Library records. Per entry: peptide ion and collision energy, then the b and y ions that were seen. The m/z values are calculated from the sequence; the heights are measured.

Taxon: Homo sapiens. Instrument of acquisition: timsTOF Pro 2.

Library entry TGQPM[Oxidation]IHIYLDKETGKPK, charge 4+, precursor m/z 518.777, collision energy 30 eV
(244.166) 0.49 y2
(287.135) 0.61 b3
(330.190) 0.17 y6^2
(372.261) 0.32 y3
(391.187) 1.00 b7^2
(394.237) 0.65 y7^2
(429.282) 0.52 y4
(508.293) 0.93 y9^2
(530.330) 0.35 y5
(589.824) 0.72 y10^2
(644.307) 0.47 b6
(646.366) 0.66 y11^2
(659.372) 0.62 y6
(714.896) 0.55 y12^2
(771.438) 0.93 y13^2
(771.885) 0.76 b13^2
(781.366) 0.85 b7
(787.467) 0.42 y7
(893.482) 0.72 y15^2
(902.494) 0.40 y8
(1057.514) 0.48 b9
(1178.642) 0.58 y10
(1541.869) 0.33 y13

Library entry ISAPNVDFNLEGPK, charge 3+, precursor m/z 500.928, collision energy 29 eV
(301.187) 1.00 y3
(402.716) 0.35 y7^2
(430.230) 0.34 y4
(483.256) 0.35 b5
(543.314) 0.61 y5
(582.325) 0.08 b6
(657.357) 0.56 y6
(697.352) 0.58 b7
(804.425) 0.43 y7
(919.452) 0.35 y8
(958.463) 0.11 b9
(1018.520) 0.22 y9

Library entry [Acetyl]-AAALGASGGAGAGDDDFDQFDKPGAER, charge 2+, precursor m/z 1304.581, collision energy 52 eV
(426.235) 0.78 b5
(497.272) 0.51 b6
(529.273) 0.29 y5
(584.304) 0.40 b7
(657.368) 1.00 y6
(698.347) 0.53 b9
(826.405) 0.45 b11
(1047.522) 0.24 y9
(1309.617) 0.10 y11

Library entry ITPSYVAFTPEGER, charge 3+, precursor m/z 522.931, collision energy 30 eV
(312.192) 0.15 b3
(344.667) 0.23 y6^2
(361.183) 0.12 y3
(490.226) 0.38 y4
(503.254) 0.05 y9^2
(562.287) 0.05 b5
(587.278) 1.00 y5
(661.356) 0.08 b6
(688.326) 0.14 y6
(732.393) 0.12 b7
(835.394) 0.21 y7
(879.461) 0.11 b8
(906.432) 0.13 y8
(1005.500) 0.13 y9
(1168.563) 0.07 y10